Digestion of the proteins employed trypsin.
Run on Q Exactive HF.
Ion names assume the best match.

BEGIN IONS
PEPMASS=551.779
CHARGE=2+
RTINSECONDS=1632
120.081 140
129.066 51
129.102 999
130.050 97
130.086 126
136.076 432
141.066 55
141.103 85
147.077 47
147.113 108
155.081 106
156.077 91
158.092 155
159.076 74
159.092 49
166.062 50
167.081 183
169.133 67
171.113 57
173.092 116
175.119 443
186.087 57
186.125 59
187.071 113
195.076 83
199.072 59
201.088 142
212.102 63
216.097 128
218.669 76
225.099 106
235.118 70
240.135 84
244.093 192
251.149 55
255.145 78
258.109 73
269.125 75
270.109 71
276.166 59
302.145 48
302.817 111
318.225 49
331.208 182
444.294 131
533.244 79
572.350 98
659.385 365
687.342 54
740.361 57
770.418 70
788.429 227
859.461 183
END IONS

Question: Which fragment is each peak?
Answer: {"175.119": "y(1)", "331.208": "y(3)", "444.294": "y(4)", "572.350": "y(5)", "659.385": "y(6)", "788.429": "y(7)", "859.461": "y(8)", "244.093": "b(3)", "158.092": "y(1)-17", "770.418": "y(7)-18", "216.097": "a(3)", "258.109": "internal-GEA"}

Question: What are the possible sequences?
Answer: GGEAESQIGVR
Posterior probability: 99%
Other candidates: none

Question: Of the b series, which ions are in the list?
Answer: b3.

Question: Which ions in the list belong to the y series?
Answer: y1, y3, y4, y5, y6, y7 and y8.

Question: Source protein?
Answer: DnaJ domain protein (IFM60648_00367, A0ABQ0ZRC7, Aspergillus lentulus), residues 140 to 150; the same sequence is also encoded elsewhere (other genes: 2).